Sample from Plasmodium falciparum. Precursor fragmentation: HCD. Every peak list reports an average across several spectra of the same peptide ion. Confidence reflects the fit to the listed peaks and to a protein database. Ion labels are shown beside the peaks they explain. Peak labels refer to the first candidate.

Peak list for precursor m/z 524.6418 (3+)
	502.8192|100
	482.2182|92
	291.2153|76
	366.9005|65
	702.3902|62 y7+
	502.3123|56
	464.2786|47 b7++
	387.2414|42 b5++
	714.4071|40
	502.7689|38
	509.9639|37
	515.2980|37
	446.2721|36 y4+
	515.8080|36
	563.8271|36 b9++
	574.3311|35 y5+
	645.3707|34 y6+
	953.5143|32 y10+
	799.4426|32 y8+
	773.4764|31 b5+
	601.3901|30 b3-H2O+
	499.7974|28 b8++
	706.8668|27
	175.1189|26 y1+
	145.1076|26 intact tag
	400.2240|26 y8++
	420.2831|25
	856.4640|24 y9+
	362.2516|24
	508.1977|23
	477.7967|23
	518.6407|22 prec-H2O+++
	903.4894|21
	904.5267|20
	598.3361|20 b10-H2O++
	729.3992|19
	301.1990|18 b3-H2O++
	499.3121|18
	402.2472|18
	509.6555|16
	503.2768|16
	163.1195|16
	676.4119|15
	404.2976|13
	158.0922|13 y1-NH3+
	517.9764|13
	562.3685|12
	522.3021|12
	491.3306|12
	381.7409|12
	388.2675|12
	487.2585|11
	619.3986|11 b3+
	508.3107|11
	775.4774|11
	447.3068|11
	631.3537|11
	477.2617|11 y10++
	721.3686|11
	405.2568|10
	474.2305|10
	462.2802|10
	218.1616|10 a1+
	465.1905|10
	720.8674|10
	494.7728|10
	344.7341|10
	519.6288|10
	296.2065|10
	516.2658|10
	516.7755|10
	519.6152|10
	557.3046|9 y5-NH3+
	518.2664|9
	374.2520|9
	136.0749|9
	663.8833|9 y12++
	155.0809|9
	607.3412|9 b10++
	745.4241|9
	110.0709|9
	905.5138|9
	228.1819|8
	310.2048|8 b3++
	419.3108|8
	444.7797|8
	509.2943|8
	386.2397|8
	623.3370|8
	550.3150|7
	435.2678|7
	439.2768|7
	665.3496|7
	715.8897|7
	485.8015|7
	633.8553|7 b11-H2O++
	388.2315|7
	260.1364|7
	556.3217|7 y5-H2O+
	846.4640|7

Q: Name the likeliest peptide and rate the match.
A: (+144.10)-TK(+144.10)TPGPGAQSALR (confidence 0.99)

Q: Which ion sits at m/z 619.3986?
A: The peak at m/z 619.3986 is assigned to b3+, which represents the first 3 residues (TKT), charge 1+.

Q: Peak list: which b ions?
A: b3, b5, b7, b8, b9 and b10.